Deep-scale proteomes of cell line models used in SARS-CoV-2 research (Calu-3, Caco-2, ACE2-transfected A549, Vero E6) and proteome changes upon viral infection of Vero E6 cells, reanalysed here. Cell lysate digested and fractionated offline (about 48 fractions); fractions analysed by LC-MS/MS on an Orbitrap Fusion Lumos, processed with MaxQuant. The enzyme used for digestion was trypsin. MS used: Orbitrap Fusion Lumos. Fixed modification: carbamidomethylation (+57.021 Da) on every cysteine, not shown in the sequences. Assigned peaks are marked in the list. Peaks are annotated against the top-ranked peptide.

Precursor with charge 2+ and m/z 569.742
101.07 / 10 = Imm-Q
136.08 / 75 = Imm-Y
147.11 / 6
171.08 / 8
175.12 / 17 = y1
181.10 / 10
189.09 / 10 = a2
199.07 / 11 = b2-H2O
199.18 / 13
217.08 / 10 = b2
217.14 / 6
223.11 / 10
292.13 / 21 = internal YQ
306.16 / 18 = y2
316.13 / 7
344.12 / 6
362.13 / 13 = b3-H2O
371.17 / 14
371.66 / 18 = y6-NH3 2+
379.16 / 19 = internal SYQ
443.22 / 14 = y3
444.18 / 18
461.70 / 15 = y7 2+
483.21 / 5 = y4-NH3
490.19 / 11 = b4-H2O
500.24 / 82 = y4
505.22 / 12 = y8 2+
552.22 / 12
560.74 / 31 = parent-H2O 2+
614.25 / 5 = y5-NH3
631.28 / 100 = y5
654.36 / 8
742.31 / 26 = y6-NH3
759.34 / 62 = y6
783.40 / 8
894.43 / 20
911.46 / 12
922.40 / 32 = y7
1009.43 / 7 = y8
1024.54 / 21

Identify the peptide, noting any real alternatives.
ESYQMGHMR
Confidence in the match: firm
Next best: none found

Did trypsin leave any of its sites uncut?
No site was missed.

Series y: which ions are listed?
y1, y2, y3, y4, y5, y6, y7 and y8.

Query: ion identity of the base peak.
m/z 631.28 is assigned as y5, that is, the last 5 residues (MGHMR), charge 1+.